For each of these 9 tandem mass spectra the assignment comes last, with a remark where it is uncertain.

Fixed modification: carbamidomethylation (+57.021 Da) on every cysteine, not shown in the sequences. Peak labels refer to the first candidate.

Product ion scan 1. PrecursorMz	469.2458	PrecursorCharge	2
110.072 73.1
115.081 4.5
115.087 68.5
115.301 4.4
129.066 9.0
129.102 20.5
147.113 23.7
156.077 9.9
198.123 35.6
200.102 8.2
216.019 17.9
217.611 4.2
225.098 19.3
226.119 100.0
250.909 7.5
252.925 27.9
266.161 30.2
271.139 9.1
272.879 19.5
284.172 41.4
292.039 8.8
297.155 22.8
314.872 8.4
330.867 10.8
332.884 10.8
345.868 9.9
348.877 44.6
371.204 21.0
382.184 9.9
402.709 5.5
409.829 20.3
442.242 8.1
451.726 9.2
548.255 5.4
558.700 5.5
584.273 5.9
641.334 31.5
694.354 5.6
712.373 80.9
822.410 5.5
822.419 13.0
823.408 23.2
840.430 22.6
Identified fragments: 110.072 immonium H | 129.102 y1-H2O | 147.113 y1 | 198.123 a2 | 200.102 internal-QA | 225.098 internal-SH | 226.119 b2 | 266.161 y2-H2O | 271.139 internal-QAA | 284.172 y2 | 297.155 b3 | 371.204 y3 | 442.242 y4 | 641.334 y6 | 712.373 y7 | 822.419 y8-H2O | 823.408 y8-NH3 | 840.430 y8
Peptide: PQAAQASHK, 99%
Intensity explained: 63%
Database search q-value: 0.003

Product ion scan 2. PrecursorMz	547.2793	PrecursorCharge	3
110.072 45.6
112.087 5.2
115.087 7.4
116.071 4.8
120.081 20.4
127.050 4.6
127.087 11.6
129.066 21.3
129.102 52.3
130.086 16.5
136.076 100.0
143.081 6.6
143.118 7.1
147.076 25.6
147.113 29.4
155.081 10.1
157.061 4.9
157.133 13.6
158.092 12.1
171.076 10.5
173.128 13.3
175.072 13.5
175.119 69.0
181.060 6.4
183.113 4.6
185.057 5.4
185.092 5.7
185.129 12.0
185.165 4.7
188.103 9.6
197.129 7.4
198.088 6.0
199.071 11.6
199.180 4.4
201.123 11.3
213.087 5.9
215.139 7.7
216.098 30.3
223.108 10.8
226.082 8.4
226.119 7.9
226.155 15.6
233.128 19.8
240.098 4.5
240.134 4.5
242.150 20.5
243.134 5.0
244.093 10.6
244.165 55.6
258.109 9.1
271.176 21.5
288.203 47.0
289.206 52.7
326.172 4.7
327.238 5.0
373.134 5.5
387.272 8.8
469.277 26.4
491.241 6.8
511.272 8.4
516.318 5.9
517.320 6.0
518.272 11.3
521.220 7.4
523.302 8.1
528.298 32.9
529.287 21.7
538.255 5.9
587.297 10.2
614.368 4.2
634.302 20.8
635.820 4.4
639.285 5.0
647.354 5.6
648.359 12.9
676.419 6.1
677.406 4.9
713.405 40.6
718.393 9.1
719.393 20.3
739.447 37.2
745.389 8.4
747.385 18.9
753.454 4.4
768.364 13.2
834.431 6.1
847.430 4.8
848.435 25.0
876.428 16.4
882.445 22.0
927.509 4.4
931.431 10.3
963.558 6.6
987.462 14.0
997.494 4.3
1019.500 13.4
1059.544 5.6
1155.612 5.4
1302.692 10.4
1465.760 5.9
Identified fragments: 110.072 immonium H | 120.081 immonium F | 129.102 y1-H2O | 130.086 y1-NH3 | 136.076 immonium Y | 147.076 a2 | 147.113 y1 | 157.061 b2-H2O | 175.072 b2 | 226.119 internal-PGA | 226.155 y2-H2O | 244.165 y2 | 469.277 y5 | 745.389 y7 | 882.445 y8 | 1019.500 y9 | 1302.692 y12 | 1465.760 y13
Peptide: SSYGLLHHFEPGAPK, 99%
Intensity explained: 32%
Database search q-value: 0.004

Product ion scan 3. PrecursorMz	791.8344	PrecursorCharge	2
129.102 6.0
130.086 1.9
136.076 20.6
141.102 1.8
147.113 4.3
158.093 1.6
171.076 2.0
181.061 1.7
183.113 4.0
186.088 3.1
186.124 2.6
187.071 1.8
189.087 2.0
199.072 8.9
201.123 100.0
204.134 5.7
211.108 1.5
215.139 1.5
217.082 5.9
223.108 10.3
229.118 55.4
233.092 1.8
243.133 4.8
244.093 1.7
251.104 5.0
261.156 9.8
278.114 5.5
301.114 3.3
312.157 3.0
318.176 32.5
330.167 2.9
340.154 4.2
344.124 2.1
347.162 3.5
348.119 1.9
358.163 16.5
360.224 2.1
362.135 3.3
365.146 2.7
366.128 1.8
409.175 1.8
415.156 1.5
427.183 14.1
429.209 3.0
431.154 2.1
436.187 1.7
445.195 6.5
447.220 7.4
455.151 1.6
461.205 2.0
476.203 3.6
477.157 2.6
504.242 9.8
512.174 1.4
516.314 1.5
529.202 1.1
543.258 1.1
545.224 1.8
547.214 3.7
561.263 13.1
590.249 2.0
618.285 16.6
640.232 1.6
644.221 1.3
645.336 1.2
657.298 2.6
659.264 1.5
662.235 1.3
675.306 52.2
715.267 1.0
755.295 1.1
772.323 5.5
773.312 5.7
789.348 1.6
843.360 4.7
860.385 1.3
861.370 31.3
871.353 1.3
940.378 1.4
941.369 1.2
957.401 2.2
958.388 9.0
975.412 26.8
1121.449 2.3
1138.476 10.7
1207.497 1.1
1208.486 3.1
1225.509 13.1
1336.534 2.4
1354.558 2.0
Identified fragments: 129.102 y1-H2O | 130.086 y1-NH3 | 136.076 immonium Y | 147.113 y1 | 158.093 internal-NA-CO | 186.088 internal-NA | 186.124 y2-H2O | 187.071 internal-AN[+0.9840] | 189.087 internal-ES-CO | 199.072 internal-ES-H2O | 201.123 a2 | 204.134 y2 | 211.108 b2-H2O | 215.139 internal-LE-CO | 217.082 internal-ES | 223.108 internal-SY-CO | 229.118 b2 | 233.092 internal-SY-H2O | 243.133 internal-LE | 244.093 internal-AN[+0.9840]G | 251.104 internal-SY | 261.156 y3 | 278.114 internal-YN | 301.114 internal-NAN[+0.9840] | 318.176 y4 | 330.167 a3 | 340.154 b3-H2O | 358.163 b3 | 365.146 internal-SYN | 427.183 b4-H2O | 429.209 y5-H2O | 445.195 b4 | 447.220 y5 | 504.242 y6 | 543.258 y7-H2O | 561.263 y7 | 590.249 b5-H2O | 618.285 y8 | 657.298 y9-H2O | 675.306 y9 | 772.323 y10-H2O | 773.312 y10-NH3 | 843.360 y11-H2O | 861.370 y11 | 957.401 y12-H2O | 958.388 y12-NH3 | 975.412 y12 | 1121.449 y13-NH3 | 1138.476 y13 | 1207.497 y14-H2O | 1208.486 y14-NH3 | 1225.509 y14 | 1336.534 y15-H2O | 1354.558 y15
Peptide: DLESYNAN[+0.9840]GGGGEGGGK, 85%; alternatively DLESYN[+0.9840]ANGGGGEGGGK, 10%
Intensity explained: 89%

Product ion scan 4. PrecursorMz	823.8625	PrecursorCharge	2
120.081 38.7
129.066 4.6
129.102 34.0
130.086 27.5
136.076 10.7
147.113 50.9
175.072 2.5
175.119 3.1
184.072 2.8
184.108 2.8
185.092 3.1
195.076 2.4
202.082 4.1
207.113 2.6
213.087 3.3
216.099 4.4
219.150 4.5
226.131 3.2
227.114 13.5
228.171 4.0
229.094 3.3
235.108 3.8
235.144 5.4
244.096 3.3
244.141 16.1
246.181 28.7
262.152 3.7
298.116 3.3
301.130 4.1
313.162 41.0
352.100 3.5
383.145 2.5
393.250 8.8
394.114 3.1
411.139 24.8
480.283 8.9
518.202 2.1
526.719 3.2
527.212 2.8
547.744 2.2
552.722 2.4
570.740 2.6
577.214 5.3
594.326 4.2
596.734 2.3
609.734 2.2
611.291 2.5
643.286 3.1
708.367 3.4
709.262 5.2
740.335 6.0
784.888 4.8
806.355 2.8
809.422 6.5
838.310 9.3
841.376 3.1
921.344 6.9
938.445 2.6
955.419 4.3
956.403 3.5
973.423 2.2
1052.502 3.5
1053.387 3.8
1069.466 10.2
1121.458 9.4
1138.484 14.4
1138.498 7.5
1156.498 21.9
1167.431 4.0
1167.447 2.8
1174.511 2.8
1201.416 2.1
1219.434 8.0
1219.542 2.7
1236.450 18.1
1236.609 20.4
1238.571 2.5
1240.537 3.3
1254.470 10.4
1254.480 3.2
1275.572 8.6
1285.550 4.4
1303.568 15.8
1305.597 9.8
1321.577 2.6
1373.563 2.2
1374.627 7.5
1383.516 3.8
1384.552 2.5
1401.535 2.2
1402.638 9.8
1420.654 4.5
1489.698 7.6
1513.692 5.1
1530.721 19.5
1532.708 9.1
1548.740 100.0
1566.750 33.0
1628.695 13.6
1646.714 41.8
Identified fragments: 120.081 immonium F | 129.102 y1-H2O | 130.086 y1-NH3 | 147.113 y1 | 184.072 internal-SN-H2O | 185.092 internal-PS | 202.082 internal-SN | 207.113 internal-SF-CO | 216.099 internal-TN | 226.131 b2-H2O | 227.114 b2-NH3 | 228.171 y2-H2O | 229.094 internal-NN | 235.108 internal-SF | 244.141 b2 | 246.181 y2 | 313.162 b3-H3PO4 | 383.145 a3 | 393.250 y3 | 394.114 b3-NH3 | 411.139 b3 | 480.283 y4 | 518.202 b9-H2O^2 | 577.214 b5-H2O | 594.326 y5 | 611.291 b6-H3PO4 | 708.367 y6 | 709.262 b6 | 740.335 b7-H3PO4 | 809.422 y7 | 838.310 b7 | 841.376 b8-H3PO4 | 921.344 b8-H2O | 955.419 b9-H3PO4 | 1052.502 y9 | 1069.466 b10-H3PO4 | 1156.498 b11-H3PO4 | 1167.447 b10 | 1236.450 b11-H2O | 1254.470 b11 | 1303.568 b12-H3PO4 | 1305.597 y12-H3PO4 | 1401.535 b12 | 1402.638 b13-H3PO4 | 1646.714 precursor
Peptide: SRS[+79.9663]PSNETNNSFVK, 99%
Intensity explained: 57%
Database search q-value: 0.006

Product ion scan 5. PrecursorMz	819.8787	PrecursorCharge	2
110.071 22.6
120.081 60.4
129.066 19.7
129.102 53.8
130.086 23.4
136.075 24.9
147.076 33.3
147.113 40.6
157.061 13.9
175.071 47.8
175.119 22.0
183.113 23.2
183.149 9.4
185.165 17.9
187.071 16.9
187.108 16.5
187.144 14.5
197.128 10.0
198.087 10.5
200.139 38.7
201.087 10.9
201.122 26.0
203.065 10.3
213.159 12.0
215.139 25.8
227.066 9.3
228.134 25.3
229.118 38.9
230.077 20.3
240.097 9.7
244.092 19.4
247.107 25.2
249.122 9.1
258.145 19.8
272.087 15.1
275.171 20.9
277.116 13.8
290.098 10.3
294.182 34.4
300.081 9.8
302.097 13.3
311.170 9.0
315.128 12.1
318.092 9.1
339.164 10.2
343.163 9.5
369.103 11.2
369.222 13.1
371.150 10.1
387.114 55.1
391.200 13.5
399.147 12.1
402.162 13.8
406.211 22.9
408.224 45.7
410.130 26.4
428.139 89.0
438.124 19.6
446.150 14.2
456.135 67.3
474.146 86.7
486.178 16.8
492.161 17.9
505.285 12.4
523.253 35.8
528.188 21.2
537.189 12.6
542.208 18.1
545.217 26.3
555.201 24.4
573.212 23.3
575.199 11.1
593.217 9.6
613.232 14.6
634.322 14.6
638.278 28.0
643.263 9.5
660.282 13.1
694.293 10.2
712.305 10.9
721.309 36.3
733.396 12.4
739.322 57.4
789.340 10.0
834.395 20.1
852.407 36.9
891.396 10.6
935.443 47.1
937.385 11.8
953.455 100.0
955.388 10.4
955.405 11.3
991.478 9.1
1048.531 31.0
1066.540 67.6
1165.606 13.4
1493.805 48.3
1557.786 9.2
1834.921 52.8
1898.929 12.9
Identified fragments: 120.081 immonium F | 129.102 y1-H2O | 130.086 y1-NH3 | 147.076 a2 | 147.113 y1 | 157.061 b2-H2O | 175.071 b2 | 185.165 internal-VI-CO | 187.144 internal-IT-CO | 197.128 internal-IT-H2O | 203.065 internal-SD | 213.159 internal-VI | 215.139 internal-IT | 230.077 internal-DN | 272.087 b3-H2O | 290.098 b3 | 294.182 y2 | 300.081 internal-DSD[-18.0106] | 387.114 internal-SDSD[-18.0106] | 391.200 y3-NH3 | 399.147 internal-DSD[-18.0106]V | 408.224 y3 | 446.150 a5 | 456.135 b5-H2O | 474.146 b5 | 523.253 y4 | 545.217 a6 | 555.201 b6-H2O | 573.212 b6 | 638.278 y5 | 721.309 y6-H2O | 739.322 y6 | 834.395 y7-H2O | 852.407 y7 | 935.443 y8-H2O | 953.455 y8 | 1048.531 y9-H2O | 1066.540 y9 | 1165.606 y10
Peptide: SSDSD[-18.0106]VITLTDDNFK, 80%; alternatively SSDS[-18.0106]DVITLTDDNFK, 5%; alternatively SSD[-18.0106]SDVITLTDDNFK, 5%

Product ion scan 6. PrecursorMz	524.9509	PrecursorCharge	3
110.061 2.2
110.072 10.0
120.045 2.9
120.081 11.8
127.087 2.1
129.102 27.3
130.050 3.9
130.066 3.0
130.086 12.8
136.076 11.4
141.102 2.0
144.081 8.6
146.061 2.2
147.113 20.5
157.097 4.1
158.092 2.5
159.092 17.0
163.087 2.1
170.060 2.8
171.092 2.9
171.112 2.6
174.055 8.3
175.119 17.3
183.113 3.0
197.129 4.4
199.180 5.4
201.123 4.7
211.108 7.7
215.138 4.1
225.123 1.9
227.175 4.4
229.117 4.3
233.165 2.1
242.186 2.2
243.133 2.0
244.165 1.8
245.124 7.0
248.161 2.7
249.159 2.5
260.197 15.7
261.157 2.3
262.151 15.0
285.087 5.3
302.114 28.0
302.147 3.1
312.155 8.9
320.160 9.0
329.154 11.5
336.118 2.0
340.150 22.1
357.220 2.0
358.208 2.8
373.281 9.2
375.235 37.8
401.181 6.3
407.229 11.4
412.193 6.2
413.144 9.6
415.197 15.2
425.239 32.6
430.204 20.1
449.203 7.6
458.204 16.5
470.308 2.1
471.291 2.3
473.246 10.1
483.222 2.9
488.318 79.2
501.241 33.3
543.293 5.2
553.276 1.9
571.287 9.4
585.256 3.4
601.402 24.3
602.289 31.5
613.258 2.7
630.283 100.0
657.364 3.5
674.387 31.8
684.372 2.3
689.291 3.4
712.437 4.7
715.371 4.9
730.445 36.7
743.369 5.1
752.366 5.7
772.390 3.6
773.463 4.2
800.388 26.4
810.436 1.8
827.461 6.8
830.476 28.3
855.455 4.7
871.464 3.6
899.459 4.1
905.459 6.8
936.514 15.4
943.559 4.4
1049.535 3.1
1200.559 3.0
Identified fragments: 129.102 y1-H2O | 130.086 y1-NH3 | 147.113 y1 | 159.092 immonium W | 242.186 y2-H2O | 260.197 y2 | 329.154 b3 | 373.281 y3 | 401.181 internal-VWD | 407.229 y7-NH3^2 | 412.193 b4-H2O | 415.197 internal-WDI | 430.204 b4 | 458.204 internal-GVWD | 473.246 a5 | 501.241 b5 | 602.289 a6 | 613.258 b6-NH3 | 630.283 b6 | 657.364 y5-NH3 | 674.387 y5 | 715.371 a7 | 743.369 b7 | 772.390 a8 | 800.388 b8 | 830.476 y7 | 871.464 a9 | 899.459 b9 | 943.559 y8 | 1200.559 b11
Peptide: RGDTAELGVWDIIK, 99%
Intensity explained: 46%
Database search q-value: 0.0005

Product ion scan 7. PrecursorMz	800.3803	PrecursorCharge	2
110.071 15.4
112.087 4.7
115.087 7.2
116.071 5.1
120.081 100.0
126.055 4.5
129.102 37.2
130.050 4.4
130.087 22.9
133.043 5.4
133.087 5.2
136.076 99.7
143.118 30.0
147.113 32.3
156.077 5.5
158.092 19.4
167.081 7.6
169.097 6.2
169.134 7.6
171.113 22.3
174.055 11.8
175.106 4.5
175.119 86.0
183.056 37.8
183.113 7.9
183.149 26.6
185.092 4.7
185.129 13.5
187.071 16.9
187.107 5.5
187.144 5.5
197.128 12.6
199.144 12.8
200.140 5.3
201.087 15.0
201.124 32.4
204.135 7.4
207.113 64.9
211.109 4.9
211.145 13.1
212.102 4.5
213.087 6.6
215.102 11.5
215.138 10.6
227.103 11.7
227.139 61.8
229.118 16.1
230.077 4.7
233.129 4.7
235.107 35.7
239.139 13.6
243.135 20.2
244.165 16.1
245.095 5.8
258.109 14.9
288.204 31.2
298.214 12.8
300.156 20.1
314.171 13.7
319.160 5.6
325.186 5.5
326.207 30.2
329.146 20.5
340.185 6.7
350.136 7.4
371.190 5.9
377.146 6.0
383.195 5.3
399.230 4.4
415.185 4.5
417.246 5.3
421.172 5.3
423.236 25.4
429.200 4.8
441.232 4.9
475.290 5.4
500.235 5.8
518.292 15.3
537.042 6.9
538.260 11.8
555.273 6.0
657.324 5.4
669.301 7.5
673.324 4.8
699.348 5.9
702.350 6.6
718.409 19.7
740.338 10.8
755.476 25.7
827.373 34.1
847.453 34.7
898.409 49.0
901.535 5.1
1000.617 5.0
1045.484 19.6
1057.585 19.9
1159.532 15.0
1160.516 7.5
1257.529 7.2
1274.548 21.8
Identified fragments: 112.087 immonium R-NH3 | 120.081 immonium F | 158.092 y1-NH3 | 175.119 y1 | 199.144 a2 | 227.139 b2 | 298.214 a3 | 314.171 internal-VVD | 326.207 b3 | 329.146 internal-VDN | 377.146 internal-DNF | 423.236 y3 | 441.232 b4 | 538.260 y4 | 555.273 b5 | 669.301 y5 | 702.350 b6 | 740.338 y6 | 827.373 y7 | 898.409 y8 | 1045.484 y9 | 1159.532 y10 | 1257.529 y11-NH3 | 1274.548 y11
Peptide: [+27.9949]-VVVDNFASAMDFTR, 85%
Intensity explained: 36%
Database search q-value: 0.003

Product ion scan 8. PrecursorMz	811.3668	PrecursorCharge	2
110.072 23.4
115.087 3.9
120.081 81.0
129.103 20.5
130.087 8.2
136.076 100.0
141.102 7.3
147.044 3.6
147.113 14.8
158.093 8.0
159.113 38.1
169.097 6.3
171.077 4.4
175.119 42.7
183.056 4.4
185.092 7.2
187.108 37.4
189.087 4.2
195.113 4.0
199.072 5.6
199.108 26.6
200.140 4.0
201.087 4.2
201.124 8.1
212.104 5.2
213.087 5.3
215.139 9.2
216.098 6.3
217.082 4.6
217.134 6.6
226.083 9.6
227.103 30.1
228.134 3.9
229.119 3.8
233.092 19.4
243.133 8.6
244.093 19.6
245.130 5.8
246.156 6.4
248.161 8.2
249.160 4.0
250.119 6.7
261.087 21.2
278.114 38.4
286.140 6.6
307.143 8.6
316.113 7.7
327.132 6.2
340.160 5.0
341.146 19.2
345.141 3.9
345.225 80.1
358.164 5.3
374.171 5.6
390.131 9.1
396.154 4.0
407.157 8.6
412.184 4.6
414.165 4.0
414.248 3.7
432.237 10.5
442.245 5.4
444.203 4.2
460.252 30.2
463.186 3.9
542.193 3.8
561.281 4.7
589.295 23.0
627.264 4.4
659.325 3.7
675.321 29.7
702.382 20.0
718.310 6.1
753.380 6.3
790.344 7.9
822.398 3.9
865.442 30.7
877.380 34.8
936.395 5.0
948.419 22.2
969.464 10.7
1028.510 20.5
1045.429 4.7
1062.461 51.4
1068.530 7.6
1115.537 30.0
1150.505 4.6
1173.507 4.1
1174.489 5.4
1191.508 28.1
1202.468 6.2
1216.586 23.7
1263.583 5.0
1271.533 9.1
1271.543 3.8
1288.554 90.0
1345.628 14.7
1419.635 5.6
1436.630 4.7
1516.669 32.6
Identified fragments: 120.081 immonium F | 158.093 y1-NH3 | 159.113 a2 | 169.097 b2-H2O | 175.119 y1 | 187.108 b2 | 246.156 y2 | 341.146 internal-PEN | 374.171 internal-FPE | 412.184 internal-PENA | 432.237 y3 | 561.281 y4 | 675.321 y5 | 718.310 y12^2 | 790.344 y6 | 877.380 y7 | 948.419 y8 | 1045.429 y9-NH3 | 1062.461 y9 | 1174.489 y10-NH3 | 1191.508 y10 | 1271.533 y11-NH3 | 1288.554 y11 | 1516.669 y13-H2O
Peptide: SVFPENASN[+0.9840]NEWAR, 98%
Intensity explained: 39%
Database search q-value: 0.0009

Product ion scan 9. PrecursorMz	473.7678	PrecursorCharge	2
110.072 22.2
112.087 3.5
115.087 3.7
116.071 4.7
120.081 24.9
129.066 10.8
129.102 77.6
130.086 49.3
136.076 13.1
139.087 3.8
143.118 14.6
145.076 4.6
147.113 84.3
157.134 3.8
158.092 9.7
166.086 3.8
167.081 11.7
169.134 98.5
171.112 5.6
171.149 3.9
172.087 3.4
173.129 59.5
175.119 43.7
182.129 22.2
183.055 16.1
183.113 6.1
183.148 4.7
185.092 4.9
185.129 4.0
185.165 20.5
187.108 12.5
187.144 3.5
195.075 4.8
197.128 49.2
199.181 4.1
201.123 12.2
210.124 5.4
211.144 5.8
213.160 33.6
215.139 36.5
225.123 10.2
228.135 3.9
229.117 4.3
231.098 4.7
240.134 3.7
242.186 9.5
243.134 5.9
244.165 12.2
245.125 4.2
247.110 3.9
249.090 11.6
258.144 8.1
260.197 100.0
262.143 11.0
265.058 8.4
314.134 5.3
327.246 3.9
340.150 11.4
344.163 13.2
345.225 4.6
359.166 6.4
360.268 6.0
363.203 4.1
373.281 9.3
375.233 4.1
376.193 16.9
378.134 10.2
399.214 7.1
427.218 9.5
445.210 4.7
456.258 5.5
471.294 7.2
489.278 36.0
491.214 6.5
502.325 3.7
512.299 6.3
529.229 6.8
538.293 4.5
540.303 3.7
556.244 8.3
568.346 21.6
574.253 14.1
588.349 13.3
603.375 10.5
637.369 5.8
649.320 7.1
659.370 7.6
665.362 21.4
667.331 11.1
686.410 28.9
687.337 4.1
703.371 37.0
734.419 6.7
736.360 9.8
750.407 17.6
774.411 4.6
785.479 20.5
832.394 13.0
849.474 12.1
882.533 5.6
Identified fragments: 129.102 y1-H2O | 130.086 y1-NH3 | 147.113 y1 | 169.134 a2 | 197.128 b2 | 242.186 y2-H2O | 260.197 y2 | 344.163 b3 | 373.281 y3 | 378.134 internal-M[+15.9949]TE | 445.210 b4 | 491.214 internal-M[+15.9949]TEL | 502.325 y4 | 556.244 b5-H2O | 574.253 b5 | 603.375 y5 | 686.410 y6-CH4SO | 687.337 b6 | 750.407 y6 | 785.479 y7-CH4SO | 849.474 y7
Peptide: PVM[+15.9949]TELLK, 99%
Intensity explained: 43%
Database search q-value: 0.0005

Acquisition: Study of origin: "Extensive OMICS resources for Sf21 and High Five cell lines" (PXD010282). Organisms in this study: Spodoptera frugiperda and Trichoplusia ni. Proteolytic enzyme: trypsin. Multiply charged fragments may be listed at their singly charged m/z, since the data were charge-deconvoluted.